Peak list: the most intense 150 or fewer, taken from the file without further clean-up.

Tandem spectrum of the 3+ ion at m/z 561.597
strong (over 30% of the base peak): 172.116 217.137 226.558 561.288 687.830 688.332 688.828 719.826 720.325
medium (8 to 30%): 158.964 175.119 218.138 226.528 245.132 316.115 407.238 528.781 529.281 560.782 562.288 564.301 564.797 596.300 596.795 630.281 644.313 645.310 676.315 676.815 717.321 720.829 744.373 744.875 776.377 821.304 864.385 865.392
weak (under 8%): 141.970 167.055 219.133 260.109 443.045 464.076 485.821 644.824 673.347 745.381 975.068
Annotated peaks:
ion	m/z
y(1)	175.119
a(2)	217.137
a(2) isotope	218.138
b(2)	245.132
y(11)-CH4SO²⁺	564.301
y(11)-CH4SO²⁺ isotope	564.797
y(11)²⁺	596.300
y(12)-CH4SO²⁺	644.313
y(12)²⁺	676.315
y(12)²⁺ isotope	676.815
y(13)-CH4SO²⁺	687.830
y(13)-CH4SO²⁺ isotope	688.332
y(13)-CH4SO²⁺ 2nd isotope	688.828
y(13)²⁺	719.826
y(13)²⁺ isotope	720.325
y(13)²⁺ 2nd isotope	720.829
y(14)-CH4SO²⁺	744.373
y(14)-CH4SO²⁺ isotope	744.875
y(14)-CH4SO²⁺ 2nd isotope	745.381
y(14)²⁺	776.377
Peptide matches: {"MLSC(cam)AGADRLQTGM(ox)R": "90%"}
Monoisotopic mass: 1681.7698 Da; Backbone bonds with an ion: 5 of 14; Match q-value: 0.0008; Observed mass: 1681.769 Da; Order taken from the database: A5-M14

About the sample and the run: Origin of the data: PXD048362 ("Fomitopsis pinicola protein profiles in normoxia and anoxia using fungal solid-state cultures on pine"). The sample was prepared from Fomitopsis pinicola. Digestion: trypsin. Measurements were performed with Orbitrap Exploris 480 as the instrument.